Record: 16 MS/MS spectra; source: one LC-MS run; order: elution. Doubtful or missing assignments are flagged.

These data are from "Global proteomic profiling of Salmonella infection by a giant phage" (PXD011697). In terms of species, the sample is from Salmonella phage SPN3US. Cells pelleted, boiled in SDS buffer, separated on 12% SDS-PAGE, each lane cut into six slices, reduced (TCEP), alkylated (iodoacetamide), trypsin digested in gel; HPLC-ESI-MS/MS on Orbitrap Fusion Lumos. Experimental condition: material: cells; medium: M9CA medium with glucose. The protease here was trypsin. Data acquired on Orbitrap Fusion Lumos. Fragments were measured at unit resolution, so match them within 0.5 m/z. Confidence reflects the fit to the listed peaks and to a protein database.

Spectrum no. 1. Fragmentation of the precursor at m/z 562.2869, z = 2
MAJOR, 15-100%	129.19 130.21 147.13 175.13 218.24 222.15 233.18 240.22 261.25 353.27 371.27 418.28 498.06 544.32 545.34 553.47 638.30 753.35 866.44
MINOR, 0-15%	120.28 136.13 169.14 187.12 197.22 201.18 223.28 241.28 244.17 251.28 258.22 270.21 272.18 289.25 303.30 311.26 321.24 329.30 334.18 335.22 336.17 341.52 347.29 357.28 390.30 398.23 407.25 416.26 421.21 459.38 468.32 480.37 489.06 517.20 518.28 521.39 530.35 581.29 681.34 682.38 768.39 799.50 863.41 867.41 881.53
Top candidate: EKLDGYAEAK (confidence 99%)
Backbone bonds with an ion: 9 of 9
Neutral mass: 1122.559 Da
Stretches of unproven order: none
Peaks accounted for: 147.13 y1; 218.24 y2; 347.29 y3; 418.28 y4; 581.29 y5; 638.30 y6; 753.35 y7; 866.44 y8; 498.06 y9 2+; 258.22 b2; 371.27 b3; 272.18 b5 2+; 129.19 y1-H2O; 201.18 y2-NH3; 240.22 b2-H2O; 353.27 b3-H2O; 468.32 b4-H2O; 553.47 precursor-H2O 2+; 136.13 Y immonium; 867.41 y8 isotope

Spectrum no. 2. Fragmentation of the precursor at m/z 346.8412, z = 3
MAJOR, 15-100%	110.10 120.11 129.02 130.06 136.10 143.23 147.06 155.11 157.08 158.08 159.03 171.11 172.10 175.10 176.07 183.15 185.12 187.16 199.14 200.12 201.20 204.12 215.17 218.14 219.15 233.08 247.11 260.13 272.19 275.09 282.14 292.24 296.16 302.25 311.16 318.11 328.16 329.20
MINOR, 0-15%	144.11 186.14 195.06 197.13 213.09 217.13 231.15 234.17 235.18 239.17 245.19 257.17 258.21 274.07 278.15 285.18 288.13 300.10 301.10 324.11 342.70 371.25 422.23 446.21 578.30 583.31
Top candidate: VATAIGATGDY (confidence 35%)
Neutral mass: 1037.502 Da
Peaks accounted for: 583.31 y6; 171.11 b2; 272.19 b3; 257.17 b6 2+; 136.10 Y immonium

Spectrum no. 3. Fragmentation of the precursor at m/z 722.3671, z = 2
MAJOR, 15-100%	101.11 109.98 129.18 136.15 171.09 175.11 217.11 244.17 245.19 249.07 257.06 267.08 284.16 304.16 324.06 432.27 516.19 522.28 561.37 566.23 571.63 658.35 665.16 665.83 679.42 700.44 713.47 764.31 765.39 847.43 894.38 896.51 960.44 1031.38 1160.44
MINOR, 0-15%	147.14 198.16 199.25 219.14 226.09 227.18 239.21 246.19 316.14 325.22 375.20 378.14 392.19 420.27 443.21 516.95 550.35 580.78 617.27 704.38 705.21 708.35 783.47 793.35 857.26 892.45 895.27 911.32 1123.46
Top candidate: LGIEHEGFESAVR (confidence 99%)
Backbone bonds with an ion: 10 of 12
From protein: Uncharacterized protein (SPN3US_0194, G5DET7)
Protein's organism: Salmonella phage
Neutral mass: 1442.720 Da
Stretches of unproven order: S10-V12
Peaks accounted for: 175.11 y1; 432.27 y4; 561.37 y5; 708.35 y6; 765.39 y7; 894.38 y8; 1031.38 y9; 516.19 y9 2+; 1160.44 y10; 580.78 y10 2+; 665.83 y12 2+; 171.09 b2; 284.16 b3; 550.35 b5; 679.42 b6; 522.28 a5; 713.47 precursor-H2O 2+; 109.98 H immonium; 895.27 y8 isotope

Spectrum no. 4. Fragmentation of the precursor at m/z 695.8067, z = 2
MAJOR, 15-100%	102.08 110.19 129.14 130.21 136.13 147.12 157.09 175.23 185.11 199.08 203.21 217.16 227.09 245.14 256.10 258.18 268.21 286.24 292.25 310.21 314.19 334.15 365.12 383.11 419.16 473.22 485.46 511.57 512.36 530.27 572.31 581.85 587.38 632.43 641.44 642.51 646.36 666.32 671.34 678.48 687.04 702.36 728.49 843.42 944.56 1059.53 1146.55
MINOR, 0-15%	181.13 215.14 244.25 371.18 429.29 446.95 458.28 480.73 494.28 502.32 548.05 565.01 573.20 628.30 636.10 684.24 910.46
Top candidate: EDSDTDGVVYYK (confidence 99%)
Backbone bonds with an ion: 10 of 11
Neutral mass: 1389.599 Da
Stretches of unproven order: E1-D2
Peaks accounted for: 147.12 y1; 310.21 y2; 473.22 y3; 572.31 y4; 671.34 y5; 728.49 y6; 843.42 y7; 944.56 y8; 1059.53 y9; 1146.55 y10; 245.14 b2; 548.05 b5; 129.14 y1-H2O; 292.25 y2-H2O; 227.09 b2-H2O; 314.19 b3-H2O; 102.08 a1; 217.16 a2; 419.16 a4; 530.27 b5-H2O or y9 2+; 687.04 precursor-H2O 2+; 136.13 Y immonium; 573.20 y4 isotope

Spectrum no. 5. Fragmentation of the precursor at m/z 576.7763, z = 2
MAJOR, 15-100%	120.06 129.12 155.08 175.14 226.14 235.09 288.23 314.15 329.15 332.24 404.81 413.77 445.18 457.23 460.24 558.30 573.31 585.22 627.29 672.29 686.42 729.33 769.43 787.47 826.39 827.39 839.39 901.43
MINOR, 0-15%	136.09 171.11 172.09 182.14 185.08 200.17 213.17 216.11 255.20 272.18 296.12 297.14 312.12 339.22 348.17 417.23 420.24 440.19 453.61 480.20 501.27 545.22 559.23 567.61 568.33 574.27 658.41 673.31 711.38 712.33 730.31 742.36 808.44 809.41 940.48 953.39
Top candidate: QANPDFSFAR (confidence 90%)
Backbone bonds with an ion: 6 of 9
From protein: Uncharacterized protein (SPN3US_0039, G5DED2)
Protein's organism: Salmonella phage
Neutral mass: 1151.538 Da
Stretches of unproven order: Q1-A2, S7-A9
Peaks accounted for: 175.14 y1; 480.20 y4; 627.29 y5; 742.36 y6; 839.39 y7; 420.24 y7 2+; 953.39 y8; 200.17 b2; 314.15 b3; 182.14 b2-H2O; 296.12 b3-H2O; 172.09 a2; 120.06 F immonium

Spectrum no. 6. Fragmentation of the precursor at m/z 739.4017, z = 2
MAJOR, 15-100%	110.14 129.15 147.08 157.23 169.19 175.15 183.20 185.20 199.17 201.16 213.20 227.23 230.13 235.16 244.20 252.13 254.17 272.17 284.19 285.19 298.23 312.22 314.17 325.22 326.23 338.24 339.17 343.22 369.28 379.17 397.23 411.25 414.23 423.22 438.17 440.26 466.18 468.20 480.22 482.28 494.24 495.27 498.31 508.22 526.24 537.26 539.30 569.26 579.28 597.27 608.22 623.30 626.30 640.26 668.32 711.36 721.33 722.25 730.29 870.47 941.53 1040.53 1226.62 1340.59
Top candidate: HNGEVAMPQLLLR (confidence 99%)
Backbone bonds with an ion: 7 of 12
From protein: Uncharacterized protein (SPN3US_0228, G5DEX1)
Protein's organism: Salmonella phage
Neutral mass: 1476.789 Da
Stretches of unproven order: G3-E4, M7-L10
Peaks accounted for: 175.15 y1; 870.47 y7; 941.53 y8; 1040.53 y9; 1226.62 y11; 1340.59 y12; 252.13 b2; 438.17 b4; 537.26 b5; 608.22 b6; 539.30 b10 2+; 235.16 b2-NH3; 721.33 b7-H2O; 711.36 a7; 730.29 precursor-H2O 2+

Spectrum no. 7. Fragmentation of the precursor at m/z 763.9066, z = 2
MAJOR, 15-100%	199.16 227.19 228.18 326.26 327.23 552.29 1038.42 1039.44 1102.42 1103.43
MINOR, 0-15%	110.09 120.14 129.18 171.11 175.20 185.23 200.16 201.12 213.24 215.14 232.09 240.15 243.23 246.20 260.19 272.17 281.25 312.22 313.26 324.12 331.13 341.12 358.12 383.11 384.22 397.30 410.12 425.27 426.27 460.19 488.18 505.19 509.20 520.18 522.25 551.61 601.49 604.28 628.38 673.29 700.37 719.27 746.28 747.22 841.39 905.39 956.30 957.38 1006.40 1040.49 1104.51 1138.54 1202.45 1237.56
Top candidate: LIVVPTAGM(ox)GFYSR (confidence 90%)
Backbone bonds with an ion: 5 of 13
Neutral mass: 1525.799 Da
Stretches of unproven order: T6-S13
Peaks accounted for: 175.20 y1; 1102.42 y10; 551.61 y10 2+; 601.49 y11 2+; 227.19 b2; 326.26 b3; 522.25 b5; 199.16 a2; 397.30 a4; 120.14 F immonium

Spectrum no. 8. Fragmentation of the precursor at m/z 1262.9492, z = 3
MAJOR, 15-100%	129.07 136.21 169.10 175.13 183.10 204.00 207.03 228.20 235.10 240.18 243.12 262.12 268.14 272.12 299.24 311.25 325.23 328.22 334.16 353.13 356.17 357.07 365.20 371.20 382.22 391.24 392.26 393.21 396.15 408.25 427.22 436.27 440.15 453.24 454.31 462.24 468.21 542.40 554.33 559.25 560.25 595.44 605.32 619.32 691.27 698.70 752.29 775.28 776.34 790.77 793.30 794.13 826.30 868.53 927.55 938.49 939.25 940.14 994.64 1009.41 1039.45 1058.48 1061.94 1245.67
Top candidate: AYVGVDPVKEPIPVRPTAHYTMGGIETDQNC(cam)ESR (confidence 90%)
Backbone bonds with an ion: 8 of 33
Neutral mass: 3785.826 Da
Stretches of unproven order: A1-Y2, G4-D6, P7-E10, P11-E26, T27-D28, Q29-E32
Peaks accounted for: 175.13 y1; 262.12 y2; 793.30 y6; 1009.41 y8; 235.10 b2; 334.16 b3; 605.32 b6; 1058.48 b10; 207.03 a2; 462.24 a5; 391.24 y3 or b4; 775.28 y6-H2O or y20 3+; 136.21 Y immonium; 794.13 y6 isotope

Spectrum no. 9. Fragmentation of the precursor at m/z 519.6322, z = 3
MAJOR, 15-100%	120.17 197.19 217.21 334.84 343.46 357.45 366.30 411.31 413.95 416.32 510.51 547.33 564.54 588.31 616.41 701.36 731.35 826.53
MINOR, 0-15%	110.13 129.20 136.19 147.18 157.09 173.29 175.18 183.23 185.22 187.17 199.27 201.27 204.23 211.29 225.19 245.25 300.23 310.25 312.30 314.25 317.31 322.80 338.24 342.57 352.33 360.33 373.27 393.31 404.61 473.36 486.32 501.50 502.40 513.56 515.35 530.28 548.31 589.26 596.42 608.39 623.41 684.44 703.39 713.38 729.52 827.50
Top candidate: FRENPSPLTVVLGK (confidence 99%)
Backbone bonds with an ion: 11 of 13
Neutral mass: 1555.875 Da
Stretches of unproven order: F1-E3
Peaks accounted for: 147.18 y1; 204.23 y2; 317.31 y3; 416.32 y4; 515.35 y5; 616.41 y6; 729.52 y7; 826.53 y8; 413.95 y8 2+; 217.21 b3 2+; 547.33 b4; 322.80 b5 2+; 731.35 b6; 366.30 b6 2+; 187.17 y2-NH3; 300.23 y3-NH3; 530.28 b4-NH3; 713.38 b6-H2O; 703.39 a6; 548.31 b4 isotope; 827.50 y8 isotope

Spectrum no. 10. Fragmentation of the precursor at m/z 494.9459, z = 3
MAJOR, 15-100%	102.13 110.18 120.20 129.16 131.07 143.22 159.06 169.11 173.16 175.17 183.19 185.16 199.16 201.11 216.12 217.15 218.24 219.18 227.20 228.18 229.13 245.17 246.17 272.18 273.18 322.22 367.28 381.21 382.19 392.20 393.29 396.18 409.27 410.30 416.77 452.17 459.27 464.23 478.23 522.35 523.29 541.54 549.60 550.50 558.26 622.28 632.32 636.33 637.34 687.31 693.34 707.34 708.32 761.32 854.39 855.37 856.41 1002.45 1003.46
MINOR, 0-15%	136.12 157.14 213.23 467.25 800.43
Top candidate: SALIPFFANIPHR (confidence 99%)
Backbone bonds with an ion: 8 of 12
Neutral mass: 1481.816 Da
Stretches of unproven order: S1-A2, I4-F6, P11-H12
Peaks accounted for: 175.17 y1; 409.27 y3; 522.35 y4; 636.33 y5; 707.34 y6; 854.39 y7; 159.06 b2; 272.18 b3; 367.28 b4-H2O; 464.23 b5-H2O; 131.07 a2; 110.18 H immonium; 120.20 F immonium

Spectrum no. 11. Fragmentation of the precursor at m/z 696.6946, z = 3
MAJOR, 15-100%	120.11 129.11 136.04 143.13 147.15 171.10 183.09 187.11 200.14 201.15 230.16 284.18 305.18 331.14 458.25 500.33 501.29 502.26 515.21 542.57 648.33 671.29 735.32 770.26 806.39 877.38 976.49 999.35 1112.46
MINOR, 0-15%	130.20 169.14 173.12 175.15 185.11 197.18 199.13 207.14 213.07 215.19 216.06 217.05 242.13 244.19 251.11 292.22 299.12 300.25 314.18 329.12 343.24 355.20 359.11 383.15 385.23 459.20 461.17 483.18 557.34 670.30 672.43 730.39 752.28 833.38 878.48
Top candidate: YKDYTVNDLVAASFPVSAK (confidence 99%)
Backbone bonds with an ion: 12 of 18
Neutral mass: 2087.062 Da
Stretches of unproven order: Y1-K2, D3-T5, N7-D8, P15-V16, S17-A18
Peaks accounted for: 147.15 y1; 305.18 y3; 501.29 y5; 251.11 y5 2+; 648.33 y6; 735.32 y7; 806.39 y8; 877.38 y9; 976.49 y10; 292.22 b2; 671.29 b5; 770.26 b6; 999.35 b8; 500.33 b8 2+; 1112.46 b9; 129.11 y1-H2O; 752.28 b6-H2O; 120.11 F immonium; 136.04 Y immonium; 502.26 y5 isotope; 878.48 y9 isotope

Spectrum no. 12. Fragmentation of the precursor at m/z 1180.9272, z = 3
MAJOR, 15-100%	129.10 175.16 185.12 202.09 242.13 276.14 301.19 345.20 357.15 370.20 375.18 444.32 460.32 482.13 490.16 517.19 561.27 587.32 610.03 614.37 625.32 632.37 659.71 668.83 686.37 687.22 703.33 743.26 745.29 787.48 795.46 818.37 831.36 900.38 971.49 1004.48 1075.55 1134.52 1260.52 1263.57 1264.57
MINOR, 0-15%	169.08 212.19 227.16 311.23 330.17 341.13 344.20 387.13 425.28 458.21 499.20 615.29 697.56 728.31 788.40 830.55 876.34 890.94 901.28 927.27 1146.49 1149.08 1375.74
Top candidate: SNVPGGPSTKDHDTGVSPVFAGGIEYAITPEIATR (confidence 90%)
Backbone bonds with an ion: 12 of 34
Neutral mass: 3539.760 Da
Stretches of unproven order: S1-N2, P4-G22, G23-I24, P30-E31, I32-A33
Peaks accounted for: 175.16 y1; 276.14 y2; 460.32 y4; 686.37 y6; 787.48 y7; 900.38 y8; 971.49 y9; 1134.52 y10; 1263.57 y11; 632.37 y11 2+; 202.09 b2; 301.19 b3; 703.33 b22 3+; 330.17 y3-NH3; 370.20 a4; 687.22 y6 isotope; 788.40 y7 isotope; 901.28 y8 isotope; 1264.57 y11 isotope

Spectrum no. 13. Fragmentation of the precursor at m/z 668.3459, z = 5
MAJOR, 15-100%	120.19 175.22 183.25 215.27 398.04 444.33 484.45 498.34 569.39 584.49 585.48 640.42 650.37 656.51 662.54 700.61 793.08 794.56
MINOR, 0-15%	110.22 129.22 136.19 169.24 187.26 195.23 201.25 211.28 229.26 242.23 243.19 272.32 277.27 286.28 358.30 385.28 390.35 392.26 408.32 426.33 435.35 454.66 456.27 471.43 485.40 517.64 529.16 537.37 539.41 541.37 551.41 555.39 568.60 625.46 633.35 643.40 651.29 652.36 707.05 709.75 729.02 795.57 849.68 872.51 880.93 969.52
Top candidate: IDPATGEQEIAHHVGEQIFDGNGQPIIAKPR (confidence 90%)
Backbone bonds with an ion: 9 of 30
From protein: Putative virion structural protein 2 (SPN3US_0048, G5DEE1)
Protein's organism: Salmonella phage
Neutral mass: 3336.693 Da
Stretches of unproven order: I1-D2, P3-T5, E7-H13, V14-Q24, P25-I26, A28-K29
Peaks accounted for: 175.22 y1; 272.32 y2; 471.43 y4; 584.49 y5; 794.56 y7; 229.26 b2; 498.34 b5; 555.39 b6; 700.61 b13 2+; 537.37 b6-H2O; 201.25 a2; 110.22 H immonium; 120.19 F immonium; 795.57 y7 isotope

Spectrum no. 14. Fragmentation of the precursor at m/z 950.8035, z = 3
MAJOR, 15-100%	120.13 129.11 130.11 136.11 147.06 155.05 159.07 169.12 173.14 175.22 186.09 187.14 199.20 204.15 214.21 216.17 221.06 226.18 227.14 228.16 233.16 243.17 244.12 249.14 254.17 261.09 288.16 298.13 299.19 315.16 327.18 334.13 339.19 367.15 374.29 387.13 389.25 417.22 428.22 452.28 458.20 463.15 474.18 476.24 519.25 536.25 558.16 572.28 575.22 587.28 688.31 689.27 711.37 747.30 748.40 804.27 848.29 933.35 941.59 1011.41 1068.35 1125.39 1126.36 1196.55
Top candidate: LFWQLPGVYSTAAGYAGGYTPNPTYR (confidence 99%)
Backbone bonds with an ion: 12 of 25
Neutral mass: 2849.389 Da
Stretches of unproven order: L1-F2, W3-Q4, P6-V8, Y9-Y15, P21-N22, P23-Y25
Peaks accounted for: 175.22 y1; 536.25 y4; 747.30 y6; 374.29 y6 2+; 848.29 y7; 1011.41 y8; 1068.35 y9; 1125.39 y10; 1196.55 y11; 261.09 b2; 575.22 b4; 688.31 b5; 941.59 b8; 243.17 b2-H2O; 558.16 b4-NH3; 233.16 a2; 120.13 F immonium; 136.11 Y immonium; 159.07 W immonium; 689.27 b5 isotope; 748.40 y6 isotope; 1126.36 y10 isotope

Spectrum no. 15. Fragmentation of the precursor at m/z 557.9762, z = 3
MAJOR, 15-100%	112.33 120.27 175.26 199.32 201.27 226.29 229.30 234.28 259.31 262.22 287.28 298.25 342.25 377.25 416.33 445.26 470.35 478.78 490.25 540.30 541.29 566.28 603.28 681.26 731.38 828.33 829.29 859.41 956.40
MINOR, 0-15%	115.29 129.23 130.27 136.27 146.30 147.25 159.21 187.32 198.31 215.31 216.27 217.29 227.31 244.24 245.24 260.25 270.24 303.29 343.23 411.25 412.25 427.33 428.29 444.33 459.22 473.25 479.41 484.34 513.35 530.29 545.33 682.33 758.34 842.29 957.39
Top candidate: NFDLILPQWELGVK (confidence 99%)
Backbone bonds with an ion: 10 of 13
Neutral mass: 1670.907 Da
Stretches of unproven order: N1-D3, G12-V13
Peaks accounted for: 147.25 y1; 303.29 y3; 416.33 y4; 545.33 y5; 731.38 y6; 859.41 y7; 956.40 y8; 478.78 y8 2+; 377.25 b3; 490.25 b4; 603.28 b5; 473.25 b4-NH3; 159.21 W immonium; 957.39 y8 isotope

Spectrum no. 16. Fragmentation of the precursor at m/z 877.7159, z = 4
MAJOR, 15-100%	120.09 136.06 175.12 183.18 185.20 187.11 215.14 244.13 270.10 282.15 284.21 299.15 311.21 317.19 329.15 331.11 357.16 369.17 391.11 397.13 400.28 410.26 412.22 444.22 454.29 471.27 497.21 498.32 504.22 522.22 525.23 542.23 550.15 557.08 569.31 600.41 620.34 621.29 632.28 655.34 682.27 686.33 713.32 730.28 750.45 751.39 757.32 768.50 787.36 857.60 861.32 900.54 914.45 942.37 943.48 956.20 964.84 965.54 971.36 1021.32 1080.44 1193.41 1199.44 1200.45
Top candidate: SSLLNALLGLQNEILTNDVSNVSGLGQHTTTAAR (confidence 90%)
Backbone bonds with an ion: 10 of 33
Neutral mass: 3506.834 Da
Stretches of unproven order: S1-I14, D18-V22, S23-L25, G26-Q27
Peaks accounted for: 175.12 y1; 317.19 y3; 620.34 y6; 757.32 y7; 942.37 y9; 1199.44 y12; 857.60 y17 2+; 914.45 y18 2+; 964.84 y19 2+; 1021.32 y20 2+; 299.15 y3-H2O; 943.48 y9 isotope; 1200.45 y12 isotope